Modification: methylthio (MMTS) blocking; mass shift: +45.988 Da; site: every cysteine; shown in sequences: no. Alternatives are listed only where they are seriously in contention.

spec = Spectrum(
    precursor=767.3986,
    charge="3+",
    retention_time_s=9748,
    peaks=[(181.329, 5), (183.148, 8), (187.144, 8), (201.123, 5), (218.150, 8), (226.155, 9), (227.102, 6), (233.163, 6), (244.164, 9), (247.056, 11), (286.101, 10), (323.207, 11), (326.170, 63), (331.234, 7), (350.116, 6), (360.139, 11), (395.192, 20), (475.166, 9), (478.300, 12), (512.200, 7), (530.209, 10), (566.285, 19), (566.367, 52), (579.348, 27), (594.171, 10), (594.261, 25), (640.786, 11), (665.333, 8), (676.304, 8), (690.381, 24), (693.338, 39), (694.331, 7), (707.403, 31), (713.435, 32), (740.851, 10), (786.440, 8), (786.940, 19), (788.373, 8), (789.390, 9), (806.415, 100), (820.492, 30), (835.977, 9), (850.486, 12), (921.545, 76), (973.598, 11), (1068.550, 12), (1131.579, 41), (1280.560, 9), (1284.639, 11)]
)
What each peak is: {"201.123": "y(2)-NH3", "218.150": "y(2)", "326.170": "int(PLD)", "331.234": "y(3)", "395.192": "b(8)-NH3++", "475.166": "int(PLDC)", "478.300": "y(4)", "566.285": "b(11)++", "579.348": "y(5)", "594.261": "b(6)", "640.786": "b(12)++", "665.333": "a(7)", "676.304": "b(7)-NH3", "690.381": "y(6)-NH3", "693.338": "b(7)", "707.403": "y(6)", "740.851": "b(14)++", "788.373": "b(15)-H2O++", "789.390": "b(8)-NH3", "806.415": "b(8)", "820.492": "y(7)", "921.545": "y(8)", "1068.550": "b(20)-H2O++", "1131.579": "b(11)", "1280.560": "b(12)", "1284.639": "y(11)"}
Likeliest peptide: VGADNHVLPLDCVTLQTFLAK
Confidence: almost certain, 99%
Chemical formula: C102H166N26O30S2; Theoretical neutral mass: 2299.1705 Da; Mass error: +1.5 ppm; Matched intensity: 69%; Backbone bonds with an ion: 13 of 20; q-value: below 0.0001; Precursor neutral mass: 2299.174 Da; Order not fixed by the main ion series: V1-H6, P9-L10, A20-K21

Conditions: The specimen is from Homo sapiens. Sample details: strain: HEK293T; material: cells (anti-FLAG immunoprecipitate); time: 48 h after transfection; extract: glycine eluate, trypsin digest. Digestion: trypsin. Mass spectrometer: Q Exactive. Fragmentation method: HCD.